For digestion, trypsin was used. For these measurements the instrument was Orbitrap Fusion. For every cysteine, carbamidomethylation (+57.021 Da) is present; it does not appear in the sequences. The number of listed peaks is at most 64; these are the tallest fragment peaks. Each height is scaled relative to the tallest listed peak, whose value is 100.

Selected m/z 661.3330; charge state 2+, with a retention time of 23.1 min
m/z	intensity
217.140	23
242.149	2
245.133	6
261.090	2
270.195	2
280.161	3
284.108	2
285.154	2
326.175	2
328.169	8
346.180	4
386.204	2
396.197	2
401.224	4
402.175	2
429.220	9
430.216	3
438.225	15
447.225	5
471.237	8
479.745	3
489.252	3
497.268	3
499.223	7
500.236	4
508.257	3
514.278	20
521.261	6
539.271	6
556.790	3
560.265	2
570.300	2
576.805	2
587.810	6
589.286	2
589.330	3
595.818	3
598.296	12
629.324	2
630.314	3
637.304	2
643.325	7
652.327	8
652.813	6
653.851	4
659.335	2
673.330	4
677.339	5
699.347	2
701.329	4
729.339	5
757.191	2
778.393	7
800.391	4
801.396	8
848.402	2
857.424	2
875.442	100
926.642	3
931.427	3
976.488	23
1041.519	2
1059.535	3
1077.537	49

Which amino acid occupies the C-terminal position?
Lysine, i.e. K.

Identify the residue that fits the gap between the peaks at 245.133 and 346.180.
The interval measures 101.047 and matches threonine (T), residue mass 101.048.

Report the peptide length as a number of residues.
Residues: 11.

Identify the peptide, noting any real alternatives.
* MITTPTYHVMK (confidence 0.99)

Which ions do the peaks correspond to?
{"514.278": "y4", "677.339": "y5", "778.393": "y6", "875.442": "y7", "438.225": "y7++", "976.488": "y8", "1077.537": "y9", "539.271": "y9++", "595.818": "y10++", "245.133": "b2", "346.180": "b3", "447.225": "b4", "857.424": "y7-H2O", "479.745": "y8-H2O++", "1059.535": "y9-H2O", "328.169": "b3-H2O", "429.220": "b4-H2O", "217.140": "a2", "652.327": "precursor-H2O++", "652.813": "precursor-NH3++", "402.175": "internal TYH", "598.296": "internal PTYHV", "729.339": "internal PTYHVM"}

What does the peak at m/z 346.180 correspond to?
At m/z 346.180 the ion is b3, which denotes the first 3 residues (MIT), charge 1+.

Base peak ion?
Identity of m/z 875.442: y7 - the last 7 residues (PTYHVMK), charge 1+.

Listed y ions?
y4, y5, y6, y7, y8, y9 and y10.